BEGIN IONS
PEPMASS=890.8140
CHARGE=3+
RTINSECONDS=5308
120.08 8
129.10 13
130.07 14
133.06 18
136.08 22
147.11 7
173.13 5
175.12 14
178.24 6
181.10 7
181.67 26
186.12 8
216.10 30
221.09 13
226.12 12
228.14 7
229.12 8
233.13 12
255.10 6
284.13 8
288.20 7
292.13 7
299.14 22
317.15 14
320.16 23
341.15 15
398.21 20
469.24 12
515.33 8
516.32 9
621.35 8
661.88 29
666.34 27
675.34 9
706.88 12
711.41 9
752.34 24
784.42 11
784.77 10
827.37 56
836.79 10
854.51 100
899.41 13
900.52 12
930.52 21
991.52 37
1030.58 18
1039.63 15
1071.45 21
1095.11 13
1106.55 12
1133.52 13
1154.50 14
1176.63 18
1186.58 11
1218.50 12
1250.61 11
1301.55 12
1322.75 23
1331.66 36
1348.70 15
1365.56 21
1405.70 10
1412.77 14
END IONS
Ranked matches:
  YGVYQSLHTTVVGPEGKPLEVQIR	confident, 99%
Mods: none
Calculated mass: 2669.4177 Da
Precursor error: +0.9 ppm
Cleavages seen: 12 of 23
Residues whose order the peaks leave open: Y1-G2, Y4-Q5, S6-L7, H8-V11, P14-E15, G16-K17, P18-E20, V21-Q22
Fragment assignments:
- imm(Y), 136.08
- y1, 175.12
- b2, 221.09
- int. GPE, 284.13
- y2, 288.20
- b3, 320.16
- int. GPEG, 341.15
- y4, 515.33
- y12^2, 661.88
- b12-17^2, 666.34
- y13^2, 711.41
- y7, 854.51
- y17^2, 930.52
- y19^2, 1030.58
- y9, 1039.63
- b10-17, 1133.52
- y12, 1322.75
- b12-17, 1331.66
- b12, 1348.70
- b13, 1405.70

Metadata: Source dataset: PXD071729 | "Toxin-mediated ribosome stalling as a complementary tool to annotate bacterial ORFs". The sample was sourced from Mycobacterium tuberculosis H37Rv. enzyme=trypsin. The peptides were measured on Orbitrap Eclipse.